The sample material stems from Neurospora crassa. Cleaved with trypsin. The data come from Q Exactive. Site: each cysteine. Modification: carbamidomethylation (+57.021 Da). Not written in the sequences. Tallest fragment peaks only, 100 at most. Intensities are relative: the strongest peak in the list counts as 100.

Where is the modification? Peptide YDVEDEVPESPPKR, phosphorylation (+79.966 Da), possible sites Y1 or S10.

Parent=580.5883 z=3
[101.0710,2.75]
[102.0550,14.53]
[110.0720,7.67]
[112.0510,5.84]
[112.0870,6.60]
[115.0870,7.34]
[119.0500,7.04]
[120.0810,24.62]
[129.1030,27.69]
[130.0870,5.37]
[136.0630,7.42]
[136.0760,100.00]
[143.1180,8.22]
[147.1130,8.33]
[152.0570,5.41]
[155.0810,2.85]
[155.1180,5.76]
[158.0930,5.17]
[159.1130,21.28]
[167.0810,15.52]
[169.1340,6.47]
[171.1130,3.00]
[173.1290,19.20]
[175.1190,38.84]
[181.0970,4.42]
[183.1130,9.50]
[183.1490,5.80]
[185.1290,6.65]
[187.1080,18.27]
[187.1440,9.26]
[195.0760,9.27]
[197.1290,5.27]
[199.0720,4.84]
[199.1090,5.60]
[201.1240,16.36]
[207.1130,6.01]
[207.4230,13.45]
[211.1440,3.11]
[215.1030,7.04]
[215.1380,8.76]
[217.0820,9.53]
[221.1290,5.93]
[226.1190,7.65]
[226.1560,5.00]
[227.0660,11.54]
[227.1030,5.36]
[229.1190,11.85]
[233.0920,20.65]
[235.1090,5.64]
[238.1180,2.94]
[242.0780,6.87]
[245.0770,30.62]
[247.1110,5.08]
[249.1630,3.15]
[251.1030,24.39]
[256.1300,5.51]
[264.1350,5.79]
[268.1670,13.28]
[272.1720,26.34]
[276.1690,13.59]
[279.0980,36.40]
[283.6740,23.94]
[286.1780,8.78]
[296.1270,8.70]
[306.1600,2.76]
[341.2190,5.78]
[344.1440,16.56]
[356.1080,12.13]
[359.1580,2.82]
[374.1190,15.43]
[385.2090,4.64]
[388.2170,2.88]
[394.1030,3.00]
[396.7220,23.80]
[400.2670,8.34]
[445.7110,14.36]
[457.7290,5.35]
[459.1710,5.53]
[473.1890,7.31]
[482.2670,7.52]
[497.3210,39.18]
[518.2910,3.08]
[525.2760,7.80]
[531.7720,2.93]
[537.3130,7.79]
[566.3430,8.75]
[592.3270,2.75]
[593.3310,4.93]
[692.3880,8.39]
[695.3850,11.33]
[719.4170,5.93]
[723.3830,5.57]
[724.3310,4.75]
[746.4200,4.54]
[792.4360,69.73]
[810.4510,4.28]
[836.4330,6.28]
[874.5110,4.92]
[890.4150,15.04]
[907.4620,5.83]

The ion evidence from b(2) at 279.0980, y(7)^2 at 445.7110 and y(7) at 890.4150 matches a modified S10 and not a modification on Y1. So it is S10: YDVEDEVPES[Phospho]PPKR.

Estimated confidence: confident
Explained peaks: 102.0550 [immonium E], 112.0870 [immonium R-NH3], 136.0760 [immonium Y], 158.0930 [y(1)-NH3], 175.1190 [y(1)], 249.1630 [y(4)^2], 251.1030 [a(2)], 279.0980 [b(2)], 283.6740 [y(5)-H3PO4^2], 344.1440 [internal DVE], 356.1080 [internal EDE-H2O], 374.1190 [internal EDE], 394.1030 [internal PES[Phospho]], 396.7220 [y(7)-H3PO4^2], 400.2670 [y(3)], 445.7110 [y(7)^2], 459.1710 [internal DVED], 473.1890 [internal VEDE], 497.3210 [y(4)], 566.3430 [y(5)-H3PO4], 695.3850 [y(6)-H3PO4], 792.4360 [y(7)-H3PO4], 890.4150 [y(7)]